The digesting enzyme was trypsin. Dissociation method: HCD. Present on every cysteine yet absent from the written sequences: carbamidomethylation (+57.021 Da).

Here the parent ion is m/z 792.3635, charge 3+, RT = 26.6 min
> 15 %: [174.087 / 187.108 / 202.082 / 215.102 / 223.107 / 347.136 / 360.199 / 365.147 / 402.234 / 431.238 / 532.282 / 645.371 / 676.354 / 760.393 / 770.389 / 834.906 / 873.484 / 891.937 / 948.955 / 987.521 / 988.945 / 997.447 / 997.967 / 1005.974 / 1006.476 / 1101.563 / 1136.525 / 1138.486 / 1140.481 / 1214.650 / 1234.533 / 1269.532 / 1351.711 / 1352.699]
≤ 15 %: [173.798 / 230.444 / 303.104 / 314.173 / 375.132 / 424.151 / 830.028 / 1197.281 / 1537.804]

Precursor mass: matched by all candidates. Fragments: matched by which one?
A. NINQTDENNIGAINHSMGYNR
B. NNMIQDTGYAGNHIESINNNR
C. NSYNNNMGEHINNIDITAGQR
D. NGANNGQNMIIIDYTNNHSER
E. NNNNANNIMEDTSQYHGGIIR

Answer: C

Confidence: 99%
Fragment ions:
| m/z | ion |
|---|---|
| 174.087 | a2 |
| 202.082 | b2 |
| 347.136 | b3-18 |
| 360.199 | y3 |
| 365.147 | b3 |
| 431.238 | y4 |
| 532.282 | y5 |
| 645.371 | y6 |
| 676.354 | y12^2+ |
| 760.393 | y7 |
| 834.906 | y15^2+ |
| 873.484 | y8 |
| 891.937 | y16^2+ |
| 948.955 | y17^2+ |
| 987.521 | y9 |
| 997.447 | y18-17^2+ |
| 1005.974 | y18^2+ |
| 1006.476 | y18^2+ M+1 |
| 1101.563 | y10 |
| 1214.650 | y11 |
| 1351.711 | y12 |